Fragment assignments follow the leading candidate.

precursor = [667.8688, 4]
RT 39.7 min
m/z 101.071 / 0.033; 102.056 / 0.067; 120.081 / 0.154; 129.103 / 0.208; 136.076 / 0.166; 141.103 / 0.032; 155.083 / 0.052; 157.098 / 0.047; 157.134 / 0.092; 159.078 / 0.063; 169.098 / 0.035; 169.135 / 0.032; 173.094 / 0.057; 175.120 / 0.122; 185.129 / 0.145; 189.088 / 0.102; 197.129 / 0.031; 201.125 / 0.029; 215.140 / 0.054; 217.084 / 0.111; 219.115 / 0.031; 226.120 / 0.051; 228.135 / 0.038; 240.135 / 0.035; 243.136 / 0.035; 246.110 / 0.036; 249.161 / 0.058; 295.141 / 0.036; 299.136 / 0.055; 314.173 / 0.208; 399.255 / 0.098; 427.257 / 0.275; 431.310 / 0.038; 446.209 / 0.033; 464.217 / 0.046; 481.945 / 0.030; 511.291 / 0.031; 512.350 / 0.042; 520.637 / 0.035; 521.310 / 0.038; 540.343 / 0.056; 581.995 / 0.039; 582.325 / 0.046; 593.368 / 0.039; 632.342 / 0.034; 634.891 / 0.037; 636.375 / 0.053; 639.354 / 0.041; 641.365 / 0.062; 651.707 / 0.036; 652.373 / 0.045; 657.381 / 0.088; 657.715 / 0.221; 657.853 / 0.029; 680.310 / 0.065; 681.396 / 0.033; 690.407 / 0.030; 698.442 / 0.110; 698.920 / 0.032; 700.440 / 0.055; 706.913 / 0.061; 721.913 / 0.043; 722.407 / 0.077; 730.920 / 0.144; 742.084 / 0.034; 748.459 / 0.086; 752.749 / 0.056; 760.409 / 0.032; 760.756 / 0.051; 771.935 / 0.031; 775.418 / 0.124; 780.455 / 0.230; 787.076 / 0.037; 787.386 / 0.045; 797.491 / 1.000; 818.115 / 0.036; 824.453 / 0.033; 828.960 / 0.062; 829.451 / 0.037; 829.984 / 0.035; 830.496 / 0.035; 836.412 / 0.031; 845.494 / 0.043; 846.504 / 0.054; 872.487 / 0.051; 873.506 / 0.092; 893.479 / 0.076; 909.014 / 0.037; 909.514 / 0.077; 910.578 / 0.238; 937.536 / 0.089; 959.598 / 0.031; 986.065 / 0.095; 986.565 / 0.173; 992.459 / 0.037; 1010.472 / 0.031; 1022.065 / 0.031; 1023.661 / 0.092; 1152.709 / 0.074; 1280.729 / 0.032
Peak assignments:
101.071,immonium Q
102.056,immonium E
120.081,immonium F
136.076,immonium Y
159.078,b2
175.120,y1
226.120,int APG
246.110,b3
299.136,b4-H2O
431.310,y3
446.209,b5-H2O
464.217,b5
511.291,int PGASVV
520.637,y13+++
593.368,y10++
657.715,y18+++
680.310,b7-H2O
681.396,y19+++
698.920,y12-CH4SO++
721.913,y12-H2O++
722.407,y12-NH3++
730.920,y12++
748.459,y13-CH4SO++
771.935,y13-NH3++
780.455,y13++
829.984,y14++
873.506,y15++
909.014,y16++
909.514,y16++ iso1
937.536,y17++
986.065,y18++
986.565,y18++ iso1
992.459,b11-H2O
1010.472,b11
Matches:
1. TGSAFYAPGASVVQM[+15.9949]VEAVLKDKKR (confidence 90%)
Calculated monoisotopic mass: 2667.4054 Da
Share of listed intensity explained: 34%
Cleavages seen: 14 of 24
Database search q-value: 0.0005
Residues the ladder does not order: T1-G2, A4-F5, Q14-M15, V16-D22

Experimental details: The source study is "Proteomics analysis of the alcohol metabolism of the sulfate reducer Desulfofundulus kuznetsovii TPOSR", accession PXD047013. Derived from Desulfofundulus sp. TPOSR. Recorded for this sample: strain: TPOSR (DSM 110707); genome: GCF_011393055.1; material: cells; treatment: lactate (20 mM) as electron donor; time: mid-exponential phase. Proteins were digested with trypsin. Instrument: Orbitrap Exploris 480; fragmentation: HCD.